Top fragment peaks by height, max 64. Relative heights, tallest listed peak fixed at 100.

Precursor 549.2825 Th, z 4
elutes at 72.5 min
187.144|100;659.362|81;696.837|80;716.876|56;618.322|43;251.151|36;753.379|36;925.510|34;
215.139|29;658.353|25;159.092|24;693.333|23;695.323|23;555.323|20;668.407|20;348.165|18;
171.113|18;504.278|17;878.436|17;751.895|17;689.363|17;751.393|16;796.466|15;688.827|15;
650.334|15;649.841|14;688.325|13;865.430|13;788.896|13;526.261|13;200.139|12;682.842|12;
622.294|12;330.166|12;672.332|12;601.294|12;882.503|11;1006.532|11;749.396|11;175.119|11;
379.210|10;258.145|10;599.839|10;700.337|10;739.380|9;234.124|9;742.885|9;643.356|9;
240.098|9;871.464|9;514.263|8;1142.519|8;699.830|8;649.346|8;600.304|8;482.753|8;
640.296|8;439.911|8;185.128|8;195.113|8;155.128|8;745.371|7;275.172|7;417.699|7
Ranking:
#1 LHQENAWLRDELANTQQK [0.99]
Mods: none
Monoisotopic mass: 2193.0927 Da
Error: +3.7 ppm
Bonds covered: 10 of 17
Protein: Kinesin light chain (Klc, P46824)
Location: 88-105
Species: Drosophila melanogaster
Measured neutral mass: 2193.101 Da
Order not shown by the fragments: L1-H2, E4-N5, L8-E11, T15-Q16, Q17-K18
Annotation:
mz,ion
159.092,Imm-W
251.151,b2
258.145,y2-NH3
275.172,y2
379.210,b3
504.278,y4
514.263,internal-LRDE
601.294,y5-NH3
618.322,y5
622.294,b5
649.346,y11-H2O++
649.841,y11-NH3++
658.353,y11++
672.332,y6-NH3
688.325,b11-NH3++
688.827,b11-NH3++ isotope
689.363,y6
693.333,b6
696.837,b11++
742.885,y12-NH3++
751.393,y12++
751.895,y12++ isotope
753.379,b12++
788.896,b13++

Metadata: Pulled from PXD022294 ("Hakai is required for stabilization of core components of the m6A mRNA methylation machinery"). Taxon: Drosophila melanogaster. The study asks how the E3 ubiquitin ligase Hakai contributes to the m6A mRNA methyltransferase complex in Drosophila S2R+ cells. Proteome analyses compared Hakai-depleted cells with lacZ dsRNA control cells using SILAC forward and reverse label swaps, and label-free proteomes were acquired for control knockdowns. Sample details: strain: S2R+; material: cells; silac mix: Hakai knockdown (heavy) vs lacZ control knockdown (light), forward. The protease here was trypsin. Tandem mass spectra were obtained on Q Exactive Plus by means of HCD fragmentation.